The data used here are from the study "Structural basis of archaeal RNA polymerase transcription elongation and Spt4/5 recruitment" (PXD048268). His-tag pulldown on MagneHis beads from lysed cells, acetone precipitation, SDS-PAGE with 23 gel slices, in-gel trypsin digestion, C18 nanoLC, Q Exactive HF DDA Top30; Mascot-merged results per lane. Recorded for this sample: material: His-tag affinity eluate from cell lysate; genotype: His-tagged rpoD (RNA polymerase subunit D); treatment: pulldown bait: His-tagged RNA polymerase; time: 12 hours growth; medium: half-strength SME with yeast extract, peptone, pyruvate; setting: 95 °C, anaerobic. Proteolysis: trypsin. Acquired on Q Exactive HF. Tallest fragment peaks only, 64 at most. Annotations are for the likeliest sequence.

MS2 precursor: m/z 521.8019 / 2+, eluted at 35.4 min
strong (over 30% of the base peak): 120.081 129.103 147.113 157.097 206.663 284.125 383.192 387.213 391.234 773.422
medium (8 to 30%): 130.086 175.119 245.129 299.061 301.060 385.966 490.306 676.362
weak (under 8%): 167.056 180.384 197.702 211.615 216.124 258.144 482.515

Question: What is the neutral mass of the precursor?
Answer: Using (m/z − 1.00728) × 2, the mass is 1041.589 Da.

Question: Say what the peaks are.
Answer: 147.113 is y1; 391.234 is y3; 490.306 is y4; 676.362 is y6; 773.422 is y7; 387.213 is y7(2+); 157.097 is b2; 130.086 is y1-17; 129.103 is a2; 245.129 is int PF; 284.125 is int PGE; 383.192 is int PGEV; 120.081 is F immonium

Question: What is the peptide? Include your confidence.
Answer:
  GVLPGEVPFK, high

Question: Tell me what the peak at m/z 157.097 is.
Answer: m/z 157.097 is identified as b2, representing the first 2 residues (GV), charge 1+.

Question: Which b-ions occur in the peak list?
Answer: b2.